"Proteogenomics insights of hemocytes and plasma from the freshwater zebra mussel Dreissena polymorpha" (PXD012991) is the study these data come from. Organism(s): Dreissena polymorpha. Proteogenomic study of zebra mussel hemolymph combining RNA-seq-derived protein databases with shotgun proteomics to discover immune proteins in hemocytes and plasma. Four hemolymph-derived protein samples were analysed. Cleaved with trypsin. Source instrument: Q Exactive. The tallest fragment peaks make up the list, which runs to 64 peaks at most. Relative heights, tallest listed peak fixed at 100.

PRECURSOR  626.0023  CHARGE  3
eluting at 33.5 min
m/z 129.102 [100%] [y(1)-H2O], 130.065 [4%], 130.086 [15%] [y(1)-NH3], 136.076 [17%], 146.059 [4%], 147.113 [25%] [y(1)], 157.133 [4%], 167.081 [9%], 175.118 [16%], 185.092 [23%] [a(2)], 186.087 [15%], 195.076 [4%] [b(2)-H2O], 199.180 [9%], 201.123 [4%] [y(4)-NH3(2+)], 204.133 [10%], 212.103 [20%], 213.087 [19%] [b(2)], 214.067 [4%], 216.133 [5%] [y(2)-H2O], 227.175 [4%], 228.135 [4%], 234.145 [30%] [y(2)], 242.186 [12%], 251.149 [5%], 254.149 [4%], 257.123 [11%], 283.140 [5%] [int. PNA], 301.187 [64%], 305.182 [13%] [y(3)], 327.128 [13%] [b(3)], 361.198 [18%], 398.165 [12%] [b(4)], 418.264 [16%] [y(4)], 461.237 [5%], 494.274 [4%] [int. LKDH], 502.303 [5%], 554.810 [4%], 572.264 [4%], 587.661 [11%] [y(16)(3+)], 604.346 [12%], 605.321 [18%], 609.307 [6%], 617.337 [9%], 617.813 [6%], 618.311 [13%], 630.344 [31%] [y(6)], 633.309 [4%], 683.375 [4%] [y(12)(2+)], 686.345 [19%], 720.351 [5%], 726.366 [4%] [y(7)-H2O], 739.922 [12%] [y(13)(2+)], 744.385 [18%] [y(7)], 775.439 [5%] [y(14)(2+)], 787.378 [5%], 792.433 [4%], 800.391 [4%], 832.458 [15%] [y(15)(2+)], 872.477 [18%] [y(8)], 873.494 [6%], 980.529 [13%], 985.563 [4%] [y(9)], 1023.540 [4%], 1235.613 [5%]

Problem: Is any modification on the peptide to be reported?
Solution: Nope.

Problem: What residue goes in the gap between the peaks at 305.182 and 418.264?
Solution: The residue matching the gap of 113.082 is leucine or isoleucine (L/I), residue mass 113.084.

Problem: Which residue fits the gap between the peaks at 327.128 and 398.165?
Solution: gap=71.037; residue=alanine (A); residue mass=71.037

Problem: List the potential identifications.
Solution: DPNALKDHLKNPDIASK
How sure: 0.99